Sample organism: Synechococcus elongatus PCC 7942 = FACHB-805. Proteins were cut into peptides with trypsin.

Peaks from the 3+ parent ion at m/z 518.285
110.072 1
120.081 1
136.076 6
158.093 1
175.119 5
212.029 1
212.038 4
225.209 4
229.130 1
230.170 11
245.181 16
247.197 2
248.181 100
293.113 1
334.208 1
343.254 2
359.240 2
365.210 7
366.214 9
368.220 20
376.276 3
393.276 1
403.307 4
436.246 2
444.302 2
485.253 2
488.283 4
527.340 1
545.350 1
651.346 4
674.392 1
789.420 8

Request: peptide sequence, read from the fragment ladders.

With a charge of 3+, the precursor at m/z 518.285 amounts to 1551.833 Da as a neutral molecule.

y-ion ladder, read starting at the C-terminus, from H2O plus a proton (19.018):
y1 175.119: +156.101 = R
y3 359.240: +184.121 = a gap (could be A + L/I, in either order)
y4 488.283: +129.043 = E
y5 651.346: +163.063 = Y
MH+ exceeds the last y ion by 901.49, corresponding to an unresolved gap

From a start of one proton (1.007), the b ions read from the N-terminal end:
b1 343.254: +342.247 = L/I with the terminal +229.16
b2 444.302: +101.048 = T
b3 545.350: +101.048 = T
b4 674.392: +129.042 = E
b5 789.420: +115.028 = D

Across the two ladders, b 789.420 to the complement of y 651.346: 113.08 = L/I

Together the steps give (+229.16)-LTTEDLYE(184.121 Da)R, with each open stretch written as its mass. Any L could be I.

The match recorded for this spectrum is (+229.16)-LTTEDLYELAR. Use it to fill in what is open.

Gap 184.121 -> LA (184.121)
Calculated mass 1551.835 Da; observed 1551.833 Da.

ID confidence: confident
Fragment assignments:
  175.12 y1
  359.24 y3
  488.28 y4
  651.35 y5
  343.25 b1
  444.30 b2
  545.35 b3
  674.39 b4
  789.42 b5
  158.09 y1-NH3
  229.13 y2-NH3
  527.34 b3-H2O
  136.08 imm. Y
  230.17 intact tag